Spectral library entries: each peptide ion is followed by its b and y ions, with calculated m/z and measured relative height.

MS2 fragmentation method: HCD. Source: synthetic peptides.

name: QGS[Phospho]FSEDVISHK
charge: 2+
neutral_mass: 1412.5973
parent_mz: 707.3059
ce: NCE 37
productMz: [147.113, 186.087, 284.172, 353.086, 371.204, 484.288, 583.356, 698.383, 827.426, 914.458, 1061.526]
abundance: [27, 11, 66, 4, 100, 38, 24, 37, 36, 69, 12]
label: ["y1", "b2", "y2", "b3", "y3", "y4", "y5", "y6", "y7", "y8", "y9"]

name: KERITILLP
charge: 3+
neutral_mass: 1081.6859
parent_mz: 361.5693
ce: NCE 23
productMz: [116.071, 229.155, 314.692, 371.235, 427.777, 484.319, 628.378, 741.462, 854.546]
abundance: [100, 2, 1, 20, 70, 29, 3, 19, 45]
label: ["y1", "y2", "b5++", "b6++", "b7++", "b8++", "b5", "b6", "b7"]

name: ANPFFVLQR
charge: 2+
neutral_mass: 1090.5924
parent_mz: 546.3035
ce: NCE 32
productMz: [175.119, 186.087, 283.140, 303.178, 416.262, 430.208, 453.763, 515.330, 662.398, 809.467, 906.520]
abundance: [9, 24, 3, 8, 23, 1, 61, 37, 100, 44, 55]
label: ["y1", "b2", "b3", "y2", "y3", "b4", "y7++", "y4", "y5", "y6", "y7"]

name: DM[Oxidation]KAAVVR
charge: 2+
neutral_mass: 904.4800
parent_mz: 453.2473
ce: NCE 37
productMz: [175.119, 263.070, 274.187, 322.216, 373.256, 395.734, 444.293, 515.330, 643.425]
abundance: [66, 5, 10, 15, 11, 7, 44, 100, 88]
label: ["y1", "b2", "y2", "y6++", "y3", "y7++", "y4", "y5", "y6"]

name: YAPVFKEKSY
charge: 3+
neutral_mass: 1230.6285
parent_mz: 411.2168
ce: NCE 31
productMz: [182.081, 235.108, 269.113, 327.676, 332.160, 397.208, 401.211, 431.229, 450.745, 499.271, 525.785, 526.251, 534.790, 654.346, 801.414, 900.483, 997.535]
abundance: [36, 26, 22, 3, 3, 19, 12, 1, 16, 100, 5, 17, 28, 23, 54, 19, 2]
label: ["y1", "b2", "y2", "y5++", "b3", "y3", "y6++", "b4", "y7++", "y8++", "b9++", "y4", "y9++", "y5", "y6", "y7", "y8"]

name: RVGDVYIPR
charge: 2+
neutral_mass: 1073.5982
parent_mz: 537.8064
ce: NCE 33
productMz: [175.119, 256.177, 272.172, 313.198, 345.682, 385.256, 428.225, 527.294, 548.319, 647.388, 690.357, 803.441, 819.436, 900.494, 918.504]
abundance: [34, 2, 28, 2, 1, 4, 100, 22, 10, 99, 50, 51, 27, 8, 38]
label: ["y1", "b2", "y2", "b3", "b6++", "y3", "b4", "b5", "y4", "y5", "b6", "b7", "y7", "b8", "y8"]

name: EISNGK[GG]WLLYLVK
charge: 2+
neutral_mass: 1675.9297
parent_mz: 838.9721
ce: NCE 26
productMz: [147.113, 243.134, 246.181, 330.166, 359.265, 444.209, 501.230, 522.329, 617.371, 635.413, 659.843, 674.393, 716.385, 717.909, 743.368, 748.497, 774.451, 934.576, 1042.532, 1155.616, 1176.714, 1233.735, 1318.679, 1431.763, 1434.810, 1530.832]
abundance: [26, 14, 28, 5, 33, 4, 8, 41, 7, 28, 6, 20, 10, 100, 11, 29, 10, 65, 5, 15, 12, 32, 15, 9, 28, 5]
label: ["y1", "b2", "y2", "b3", "y3", "b4", "b5", "y4", "y9++", "y5", "b10++", "y10++", "b11++", "y11++", "b6", "y6", "y12++", "y7", "b8", "b9", "y8", "y9", "b10", "b11", "y11", "b12"]

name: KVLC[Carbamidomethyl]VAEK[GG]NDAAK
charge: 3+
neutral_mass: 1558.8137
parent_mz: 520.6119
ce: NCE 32
productMz: [147.113, 218.150, 228.171, 251.146, 289.187, 300.681, 336.199, 341.255, 380.701, 404.214, 445.222, 480.741, 501.285, 518.257, 521.789, 530.275, 578.811, 600.354, 610.290, 636.324, 666.832, 671.391, 671.843, 716.367, 760.395, 800.433, 889.437, 960.474, 1059.543, 1219.574]
abundance: [66, 35, 11, 11, 45, 6, 6, 27, 17, 31, 11, 24, 96, 100, 6, 8, 1, 77, 30, 3, 15, 35, 1, 4, 62, 24, 68, 61, 20, 6]
label: ["y1", "y2", "b2", "b4++", "y3", "b5++", "b6++", "b3", "y6++", "y4", "y7++", "y8++", "b4", "y5", "b8++", "y9++", "b9++", "b5", "y10++", "b10++", "y11++", "b6", "b11++", "y12++", "y6", "b7", "y7", "y8", "y9", "y10"]

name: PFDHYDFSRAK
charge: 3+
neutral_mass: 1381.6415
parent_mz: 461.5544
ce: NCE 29
productMz: [147.113, 245.128, 249.111, 304.679, 330.642, 360.155, 374.251, 388.156, 443.725, 461.283, 497.214, 512.254, 569.767, 608.352, 643.302, 723.378, 775.305, 886.442]
abundance: [24, 3, 10, 16, 3, 9, 3, 34, 14, 49, 32, 60, 31, 48, 100, 69, 6, 35]
label: ["y1", "b2", "b4++", "y5++", "b5++", "b3", "y3", "b6++", "y7++", "y4", "b4", "y8++", "y9++", "y5", "y10++", "y6", "b6", "y7"]

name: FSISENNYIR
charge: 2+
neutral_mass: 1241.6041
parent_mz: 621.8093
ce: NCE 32
productMz: [175.119, 235.108, 288.203, 435.224, 451.266, 504.759, 565.309, 679.352, 808.395, 895.427, 1008.511, 1095.543]
abundance: [10, 23, 5, 2, 4, 3, 5, 20, 22, 100, 29, 17]
label: ["y1", "b2", "y2", "b4", "y3", "y8++", "y4", "y5", "y6", "y7", "y8", "y9"]